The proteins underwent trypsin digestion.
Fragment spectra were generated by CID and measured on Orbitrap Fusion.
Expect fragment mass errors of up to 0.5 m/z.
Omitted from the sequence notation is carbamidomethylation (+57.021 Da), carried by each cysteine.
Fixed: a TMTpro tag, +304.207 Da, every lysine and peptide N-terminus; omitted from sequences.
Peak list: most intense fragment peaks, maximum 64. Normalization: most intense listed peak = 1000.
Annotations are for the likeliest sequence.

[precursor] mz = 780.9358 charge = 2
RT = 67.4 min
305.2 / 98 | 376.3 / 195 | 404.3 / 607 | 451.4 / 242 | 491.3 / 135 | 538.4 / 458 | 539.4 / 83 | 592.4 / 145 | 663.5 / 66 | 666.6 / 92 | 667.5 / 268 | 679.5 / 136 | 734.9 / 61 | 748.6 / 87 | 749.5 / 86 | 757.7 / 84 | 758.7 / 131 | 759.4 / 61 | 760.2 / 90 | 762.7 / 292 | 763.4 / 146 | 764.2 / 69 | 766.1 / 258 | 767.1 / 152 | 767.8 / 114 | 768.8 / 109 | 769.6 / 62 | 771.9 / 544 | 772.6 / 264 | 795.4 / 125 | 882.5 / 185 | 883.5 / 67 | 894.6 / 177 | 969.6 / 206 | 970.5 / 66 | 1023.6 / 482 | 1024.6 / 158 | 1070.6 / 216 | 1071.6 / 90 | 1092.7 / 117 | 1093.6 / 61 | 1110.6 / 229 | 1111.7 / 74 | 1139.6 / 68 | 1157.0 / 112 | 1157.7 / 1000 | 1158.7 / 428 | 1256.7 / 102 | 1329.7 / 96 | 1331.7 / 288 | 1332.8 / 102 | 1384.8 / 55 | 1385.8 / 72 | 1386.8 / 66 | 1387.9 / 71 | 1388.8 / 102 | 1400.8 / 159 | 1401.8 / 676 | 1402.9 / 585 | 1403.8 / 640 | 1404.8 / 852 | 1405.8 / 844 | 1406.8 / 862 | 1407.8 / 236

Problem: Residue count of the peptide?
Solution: 9 residues.

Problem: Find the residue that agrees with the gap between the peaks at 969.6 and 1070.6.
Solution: They sit 101.0 apart, and that matches threonine (T) (residue mass 101.0).

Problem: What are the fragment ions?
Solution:
y1 451.4
y2 538.4
y3 667.5
y4 795.4
y5 882.5
y6 969.6
y7 1070.6
y8 1157.7
b1 404.3
b2 491.3
b3 592.4
b4 679.5
b6 894.6
b7 1023.6
b8 1110.6
y8-H2O 1139.6
b5-H2O 748.6
b8-H2O 1092.7
a1 376.3
precursor-H2O^2 771.9
y2 M+1 539.4
y5 M+1 883.5
y6 M+1 970.5
b7 M+1 1024.6
y7 M+1 1071.6
b8 M+1 1111.7
y8 M+1 1158.7

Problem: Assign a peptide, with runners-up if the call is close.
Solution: VSTSSQESK [99%]